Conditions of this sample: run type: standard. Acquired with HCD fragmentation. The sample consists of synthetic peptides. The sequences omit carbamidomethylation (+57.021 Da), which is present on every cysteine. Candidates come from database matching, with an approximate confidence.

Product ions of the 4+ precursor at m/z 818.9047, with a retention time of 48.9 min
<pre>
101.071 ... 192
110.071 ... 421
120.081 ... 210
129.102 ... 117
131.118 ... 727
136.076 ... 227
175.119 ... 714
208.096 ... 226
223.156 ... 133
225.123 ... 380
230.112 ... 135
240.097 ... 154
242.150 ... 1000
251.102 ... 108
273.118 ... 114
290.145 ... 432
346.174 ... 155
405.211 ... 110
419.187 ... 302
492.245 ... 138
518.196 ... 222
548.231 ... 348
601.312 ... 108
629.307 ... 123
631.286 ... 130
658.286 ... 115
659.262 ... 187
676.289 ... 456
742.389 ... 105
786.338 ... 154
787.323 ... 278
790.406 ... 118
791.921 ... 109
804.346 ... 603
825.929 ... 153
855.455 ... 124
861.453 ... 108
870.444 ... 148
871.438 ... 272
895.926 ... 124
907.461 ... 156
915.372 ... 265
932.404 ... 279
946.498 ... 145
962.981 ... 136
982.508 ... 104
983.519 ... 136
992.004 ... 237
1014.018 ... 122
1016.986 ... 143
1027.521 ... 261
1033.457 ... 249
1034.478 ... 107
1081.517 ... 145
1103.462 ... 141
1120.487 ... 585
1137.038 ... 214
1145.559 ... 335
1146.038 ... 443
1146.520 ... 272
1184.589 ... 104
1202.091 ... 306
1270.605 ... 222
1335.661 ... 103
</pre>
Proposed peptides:
1. LQYSLQHIQELERALCAVSTQQQEEDR, probability 0.99
PTMs: only the fixed ones | Theoretical neutral mass: 3271.5892 Da | Precursor error: +0.2 ppm
Fragment ions: y1 at 175.119; y2 at 290.145; y3 at 419.187; y4 at 548.231; y5 at 676.289; y6 at 804.346; y7 at 932.404; y8 at 1033.457; y9 at 1120.487; y15^2+ at 895.926; y17^2+ at 1016.986; y18^2+ at 1081.517; y20^2+ at 1202.091; y21^2+ at 1270.605; b2 at 242.150; b3 at 405.211; b4 at 492.245; b7 at 870.444; b8 at 983.519; b14^2+ at 855.455; b16^2+ at 992.004; b17^2+ at 1027.521; y2-NH3 at 273.118; y5-H2O at 658.286; y5-NH3 at 659.262; y6-H2O at 786.338; y6-NH3 at 787.323; y7-NH3 at 915.372; y9-NH3 at 1103.462; y19-NH3^2+ at 1137.038; b2-NH3 at 225.123; int. TQ at 230.112; int. YS at 251.102; immonium Q at 101.071; immonium H at 110.071; immonium Y at 136.076